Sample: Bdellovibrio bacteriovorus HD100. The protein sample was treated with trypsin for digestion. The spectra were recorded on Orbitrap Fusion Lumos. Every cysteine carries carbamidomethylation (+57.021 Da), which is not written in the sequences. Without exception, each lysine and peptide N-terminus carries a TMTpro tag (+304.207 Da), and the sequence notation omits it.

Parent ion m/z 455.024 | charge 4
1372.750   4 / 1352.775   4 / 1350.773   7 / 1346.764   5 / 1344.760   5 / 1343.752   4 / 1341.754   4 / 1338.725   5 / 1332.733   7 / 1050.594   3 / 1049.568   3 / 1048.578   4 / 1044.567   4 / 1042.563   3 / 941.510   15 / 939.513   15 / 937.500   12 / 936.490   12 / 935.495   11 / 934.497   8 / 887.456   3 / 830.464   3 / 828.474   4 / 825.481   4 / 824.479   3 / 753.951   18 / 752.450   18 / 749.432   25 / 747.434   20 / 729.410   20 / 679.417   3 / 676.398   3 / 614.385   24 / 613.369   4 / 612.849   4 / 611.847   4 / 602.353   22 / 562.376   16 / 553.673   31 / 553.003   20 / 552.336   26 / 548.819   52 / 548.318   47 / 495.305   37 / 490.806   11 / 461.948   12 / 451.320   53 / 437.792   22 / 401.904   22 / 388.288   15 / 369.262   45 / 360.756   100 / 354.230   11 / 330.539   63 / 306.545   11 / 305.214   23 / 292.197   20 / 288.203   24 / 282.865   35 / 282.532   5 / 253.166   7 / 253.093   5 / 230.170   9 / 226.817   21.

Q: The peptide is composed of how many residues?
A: Number of residues: 7.

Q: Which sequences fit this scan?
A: KHDVDYK
Confidence: confident

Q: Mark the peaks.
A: [(292.197, "b2(3+)"), (305.214, "intact tag"), (330.539, "b3(3+)"), (369.262, "b1(2+)"), (401.904, "b5(3+)"), (437.792, "b2(2+)"), (451.320, "y1"), (495.305, "b3(2+)"), (602.353, "b5(2+)"), (614.385, "y2"), (729.410, "y3"), (828.474, "y4")]

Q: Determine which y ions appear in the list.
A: y1, y2, y3 and y4.

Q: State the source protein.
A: SohB protein, peptidase U7 family (sohB, Q6ML34), residues 205 to 211.